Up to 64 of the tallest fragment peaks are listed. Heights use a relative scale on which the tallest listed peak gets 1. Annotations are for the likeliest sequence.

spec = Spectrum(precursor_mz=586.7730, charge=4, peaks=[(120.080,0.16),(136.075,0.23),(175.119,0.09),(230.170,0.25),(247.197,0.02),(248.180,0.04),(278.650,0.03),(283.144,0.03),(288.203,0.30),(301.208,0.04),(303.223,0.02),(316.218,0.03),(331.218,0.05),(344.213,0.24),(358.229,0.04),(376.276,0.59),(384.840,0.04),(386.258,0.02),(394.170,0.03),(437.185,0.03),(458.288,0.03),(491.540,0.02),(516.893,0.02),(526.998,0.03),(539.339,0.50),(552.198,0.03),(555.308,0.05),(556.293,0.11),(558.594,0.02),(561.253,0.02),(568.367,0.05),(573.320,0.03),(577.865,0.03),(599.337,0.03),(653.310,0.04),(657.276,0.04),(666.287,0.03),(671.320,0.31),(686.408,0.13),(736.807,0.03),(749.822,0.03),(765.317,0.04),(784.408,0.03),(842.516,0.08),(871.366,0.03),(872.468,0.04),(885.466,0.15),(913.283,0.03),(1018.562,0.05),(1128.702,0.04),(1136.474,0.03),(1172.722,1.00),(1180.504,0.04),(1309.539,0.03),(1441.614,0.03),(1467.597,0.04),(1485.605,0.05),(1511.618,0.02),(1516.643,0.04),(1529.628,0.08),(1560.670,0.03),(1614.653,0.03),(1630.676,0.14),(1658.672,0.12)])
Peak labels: 120.080 -> F immonium, 136.075 -> Y immonium, 230.170 -> tag ion, 316.218 -> a1, 344.213 -> b1, 376.276 -> y1, 539.339 -> y2, 556.293 -> b3, 653.310 -> b4-H2O, 657.276 -> y8-H2O^2, 666.287 -> y8^2, 671.320 -> b4, 686.408 -> y3, 784.408 -> b5, 872.468 -> y5, 1180.504 -> b8, 1309.539 -> b9, 1441.614 -> y9-H2O, 1511.618 -> b11-H2O, 1529.628 -> b11, 1560.670 -> y10, 1630.676 -> a12, 1658.672 -> b12
Interpretation: [+229.1629]-NPDDITQEEYGEFYK[+229.1629], carrying a calcium ion in place of two protons (+37.947 Da) at an undetermined site
Confidence in the match: 90%
Alternative assignments: none close
Observed mass: 2343.063 Da

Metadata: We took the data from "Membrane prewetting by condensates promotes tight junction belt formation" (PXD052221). Sample organism: Canis lupus familiaris. Sample details: strain: MDCK-II. Enzyme used for proteolysis: trypsin. The measurements were made on Orbitrap Fusion Lumos.